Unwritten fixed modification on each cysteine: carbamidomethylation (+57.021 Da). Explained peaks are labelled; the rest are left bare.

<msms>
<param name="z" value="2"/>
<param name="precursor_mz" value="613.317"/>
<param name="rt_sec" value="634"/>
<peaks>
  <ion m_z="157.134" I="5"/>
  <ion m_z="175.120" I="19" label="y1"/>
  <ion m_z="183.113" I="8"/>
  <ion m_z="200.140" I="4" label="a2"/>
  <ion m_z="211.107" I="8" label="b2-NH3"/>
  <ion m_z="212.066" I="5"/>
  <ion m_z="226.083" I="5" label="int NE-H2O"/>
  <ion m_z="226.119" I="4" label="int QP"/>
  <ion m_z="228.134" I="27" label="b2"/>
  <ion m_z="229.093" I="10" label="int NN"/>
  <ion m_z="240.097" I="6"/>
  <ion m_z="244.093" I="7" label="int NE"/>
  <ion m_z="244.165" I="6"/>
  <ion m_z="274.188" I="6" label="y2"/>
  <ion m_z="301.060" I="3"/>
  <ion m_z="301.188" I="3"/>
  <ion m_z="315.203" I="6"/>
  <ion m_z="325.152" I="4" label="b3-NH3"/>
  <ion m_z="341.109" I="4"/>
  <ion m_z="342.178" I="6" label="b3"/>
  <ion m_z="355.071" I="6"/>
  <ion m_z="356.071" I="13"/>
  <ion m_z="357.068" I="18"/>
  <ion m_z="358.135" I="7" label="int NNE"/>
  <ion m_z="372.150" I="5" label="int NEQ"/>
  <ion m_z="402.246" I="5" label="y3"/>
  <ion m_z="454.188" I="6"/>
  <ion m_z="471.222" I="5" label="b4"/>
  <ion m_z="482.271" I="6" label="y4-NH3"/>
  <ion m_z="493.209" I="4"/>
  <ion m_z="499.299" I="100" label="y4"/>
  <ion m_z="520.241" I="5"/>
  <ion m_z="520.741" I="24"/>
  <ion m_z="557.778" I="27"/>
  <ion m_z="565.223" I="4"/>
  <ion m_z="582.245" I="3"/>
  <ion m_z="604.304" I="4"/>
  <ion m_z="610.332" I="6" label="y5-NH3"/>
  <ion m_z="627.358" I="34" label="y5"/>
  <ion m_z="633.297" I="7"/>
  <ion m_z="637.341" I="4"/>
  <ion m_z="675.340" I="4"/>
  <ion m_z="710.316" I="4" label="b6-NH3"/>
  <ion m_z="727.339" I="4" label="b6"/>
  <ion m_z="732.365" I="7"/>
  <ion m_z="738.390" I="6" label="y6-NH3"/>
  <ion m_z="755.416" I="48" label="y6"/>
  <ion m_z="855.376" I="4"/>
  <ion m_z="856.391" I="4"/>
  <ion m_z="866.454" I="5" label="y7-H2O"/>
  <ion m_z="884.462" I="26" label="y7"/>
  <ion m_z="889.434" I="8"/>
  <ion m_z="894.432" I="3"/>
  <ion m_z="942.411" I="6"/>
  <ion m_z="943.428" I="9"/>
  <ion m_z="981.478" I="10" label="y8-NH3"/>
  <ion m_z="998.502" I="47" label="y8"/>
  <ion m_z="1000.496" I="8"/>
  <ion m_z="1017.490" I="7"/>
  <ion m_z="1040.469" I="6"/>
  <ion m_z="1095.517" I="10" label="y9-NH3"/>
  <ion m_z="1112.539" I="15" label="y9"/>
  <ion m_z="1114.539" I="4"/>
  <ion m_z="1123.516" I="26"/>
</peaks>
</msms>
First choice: INNEQQPQVR
Certainty: 99%
Modifications: none
Monoisotopic mass: 1224.6211 Da
Bonds covered: 9 of 9
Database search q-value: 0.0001
Neutral mass: 1224.619 Da

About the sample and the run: The sample analysed here came from Nicotiana benthamiana. Conditions of this sample: material: leaf; treatment: biotin labelling; extract: streptavidin enrichment of biotinylated proteins. Protease: trypsin. The measurements used Q Exactive as the mass spectrometer and HCD for fragmentation.